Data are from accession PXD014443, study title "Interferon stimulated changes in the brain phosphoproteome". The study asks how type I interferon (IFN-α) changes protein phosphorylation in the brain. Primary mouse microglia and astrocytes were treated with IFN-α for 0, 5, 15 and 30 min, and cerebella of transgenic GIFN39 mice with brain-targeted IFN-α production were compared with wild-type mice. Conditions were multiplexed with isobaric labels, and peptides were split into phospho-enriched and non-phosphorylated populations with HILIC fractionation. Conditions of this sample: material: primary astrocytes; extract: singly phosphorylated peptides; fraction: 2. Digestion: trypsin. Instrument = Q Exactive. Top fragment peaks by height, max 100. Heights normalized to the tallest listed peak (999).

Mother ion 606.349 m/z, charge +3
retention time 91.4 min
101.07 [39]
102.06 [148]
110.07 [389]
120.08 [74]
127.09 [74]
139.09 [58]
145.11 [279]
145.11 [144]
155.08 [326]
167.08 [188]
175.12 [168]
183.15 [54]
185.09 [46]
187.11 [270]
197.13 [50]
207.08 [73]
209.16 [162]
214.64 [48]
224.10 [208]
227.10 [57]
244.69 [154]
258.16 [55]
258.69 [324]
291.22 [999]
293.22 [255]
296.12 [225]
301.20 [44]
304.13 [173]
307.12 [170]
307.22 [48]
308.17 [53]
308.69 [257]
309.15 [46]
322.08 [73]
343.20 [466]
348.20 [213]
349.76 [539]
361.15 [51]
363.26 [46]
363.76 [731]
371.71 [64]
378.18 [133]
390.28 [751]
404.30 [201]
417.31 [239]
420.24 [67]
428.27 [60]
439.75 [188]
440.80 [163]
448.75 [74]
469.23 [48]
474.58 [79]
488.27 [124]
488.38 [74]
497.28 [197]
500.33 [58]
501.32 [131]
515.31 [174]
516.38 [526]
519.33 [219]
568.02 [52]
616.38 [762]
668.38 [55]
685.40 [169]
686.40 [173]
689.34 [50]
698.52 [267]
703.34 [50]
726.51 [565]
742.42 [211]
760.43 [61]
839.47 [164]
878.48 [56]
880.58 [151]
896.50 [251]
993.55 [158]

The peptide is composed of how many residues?
It contains 13 residues.

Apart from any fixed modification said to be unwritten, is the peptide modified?
Yes; an iTRAQ 4-plex tag on the N-terminus, an iTRAQ 4-plex tag on K1, phosphorylation on S9 and an iTRAQ 4-plex tag on K13.

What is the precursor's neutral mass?
Using (m/z − 1.00728) × 3, the mass is 1816.025 Da.

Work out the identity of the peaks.
m/z 291.22: y1
m/z 390.28: y2
m/z 519.33: y3
m/z 616.38: y4
m/z 308.69: y4++
m/z 469.23: y7++
m/z 417.31: b1
m/z 209.16: b1++
m/z 516.38: b2
m/z 258.69: b2++
m/z 307.22: b3++
m/z 726.51: b4
m/z 363.76: b4++
m/z 880.58: b6
m/z 440.80: b6++
m/z 501.32: y3-H2O
m/z 685.40: y5-H3PO4
m/z 343.20: y5-H3PO4++
m/z 742.42: y6-H3PO4
m/z 371.71: y6-H3PO4++
m/z 839.47: y7-H3PO4
m/z 420.24: y7-H3PO4++
m/z 896.50: y8-H3PO4
m/z 448.75: y8-H3PO4++
m/z 993.55: y9-H3PO4
m/z 497.28: y9-H3PO4++
m/z 488.38: a2
m/z 698.52: a4
m/z 127.09: PG-CO internal
m/z 155.08: PG internal
m/z 197.13: VP internal
m/z 227.10: PE internal
m/z 322.08: PGS(ph) internal
m/z 102.06: imm. E
m/z 145.11: intact tag

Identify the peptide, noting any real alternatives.
(itraq4)-K(itraq4)VPLPGPGS(ph)PEVK(itraq4)
Conf.: 0.99
Competing matches: none

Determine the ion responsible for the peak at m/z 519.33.
m/z: 519.33 | Ion: y3 | Description: the last 3 residues (EVK), charge 1+